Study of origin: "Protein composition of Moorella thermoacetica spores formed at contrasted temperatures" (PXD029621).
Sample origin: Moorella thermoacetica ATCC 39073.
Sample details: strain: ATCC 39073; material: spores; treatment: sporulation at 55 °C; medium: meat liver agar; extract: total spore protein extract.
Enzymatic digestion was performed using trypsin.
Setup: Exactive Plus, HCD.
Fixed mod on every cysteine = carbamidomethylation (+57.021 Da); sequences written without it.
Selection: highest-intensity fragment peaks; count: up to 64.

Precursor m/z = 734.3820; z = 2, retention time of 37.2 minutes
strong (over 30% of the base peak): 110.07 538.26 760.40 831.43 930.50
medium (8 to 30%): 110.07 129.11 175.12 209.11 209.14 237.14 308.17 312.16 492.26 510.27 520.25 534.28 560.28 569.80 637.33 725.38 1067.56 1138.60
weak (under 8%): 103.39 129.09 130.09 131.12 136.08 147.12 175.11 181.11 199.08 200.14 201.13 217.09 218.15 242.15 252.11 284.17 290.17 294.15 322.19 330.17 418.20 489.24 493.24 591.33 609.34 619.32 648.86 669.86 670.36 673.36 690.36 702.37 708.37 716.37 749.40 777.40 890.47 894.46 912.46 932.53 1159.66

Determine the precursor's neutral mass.
With 1.00728 as the proton mass, (m/z − 1.00728) × 2 = 1466.749 Da.

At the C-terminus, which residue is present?
Arginine, written R.

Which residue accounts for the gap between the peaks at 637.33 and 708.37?
The peaks are 71.04 apart, matching alanine (A) with residue mass 71.04.

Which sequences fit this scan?
ESIAHVASIAANER [0.99]

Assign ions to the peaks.
m/z 308.17: int AHV
m/z 312.16: b(3)-H2O
m/z 322.19: int IAH
m/z 330.17: b(3)
m/z 418.20: y(3)
m/z 489.24: y(4)
m/z 510.27: a(5)
m/z 520.25: b(5)-H2O
m/z 534.28: y(10)++
m/z 538.26: b(5)
m/z 560.28: y(5)
m/z 569.80: y(11)++
m/z 609.34: a(6)
m/z 619.32: b(6)-H2O
m/z 637.33: b(6)
m/z 669.86: y(13)++
m/z 670.36: y(13)++ isotope
m/z 673.36: y(6)
m/z 690.36: b(7)-H2O
m/z 708.37: b(7)
m/z 725.38: p-H2O++
m/z 760.40: y(7)
m/z 831.43: y(8)
m/z 890.47: b(9)-H2O
m/z 930.50: y(9)
m/z 1067.56: y(10)
m/z 1138.60: y(11)

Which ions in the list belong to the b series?
b3, b5, b6 and b7.

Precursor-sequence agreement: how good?
The m/z calculates to 734.3812, so the error is +1.2 ppm.

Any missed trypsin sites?
Missed sites: 0.

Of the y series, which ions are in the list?
y3, y4, y5, y6, y7, y8, y9, y10, y11 and y13.